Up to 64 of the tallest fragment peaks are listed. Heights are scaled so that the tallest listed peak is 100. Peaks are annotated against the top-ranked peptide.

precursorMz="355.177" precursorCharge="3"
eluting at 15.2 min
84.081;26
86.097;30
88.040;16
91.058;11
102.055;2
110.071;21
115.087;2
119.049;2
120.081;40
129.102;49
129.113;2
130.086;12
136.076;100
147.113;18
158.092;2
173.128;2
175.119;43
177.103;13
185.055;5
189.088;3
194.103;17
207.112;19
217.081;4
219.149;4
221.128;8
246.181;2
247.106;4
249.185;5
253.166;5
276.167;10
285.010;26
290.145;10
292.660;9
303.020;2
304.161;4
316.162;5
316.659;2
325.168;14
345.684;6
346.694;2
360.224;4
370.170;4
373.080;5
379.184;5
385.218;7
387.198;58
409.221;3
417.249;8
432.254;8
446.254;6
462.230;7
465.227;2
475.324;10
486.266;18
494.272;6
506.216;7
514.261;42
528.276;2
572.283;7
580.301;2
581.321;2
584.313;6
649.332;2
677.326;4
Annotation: imm(Y) = 136.076 | y3 = 387.198 | y1 = 175.119 | b4 = 514.261 | imm(L/I) = 86.097 | a4 = 486.266 | y3 2+ = 194.103 | imm(D) = 88.040 | y2 = 290.145 | b3 = 385.218 | b2-NH3 = 253.166 | y3-NH3 = 370.170 | b5 = 677.326 | imm(E) = 102.055 | a5 = 649.332 | imm(R) = 129.113 | y1-NH3 = 158.092
Peptide call: IRDEYPDR
Assignment confidence: 99%
Modifications: none
Intensity explained: 46%
Backbone bonds with an ion: 5 of 7
Neutral mass: 1062.509 Da
Residues whose order the peaks leave open: I1-D3

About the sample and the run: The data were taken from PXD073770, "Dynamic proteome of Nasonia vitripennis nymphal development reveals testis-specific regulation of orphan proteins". Origin (species): Nasonia vitripennis. Digestion protease: trypsin. Acquisition was done on Q Exactive HF.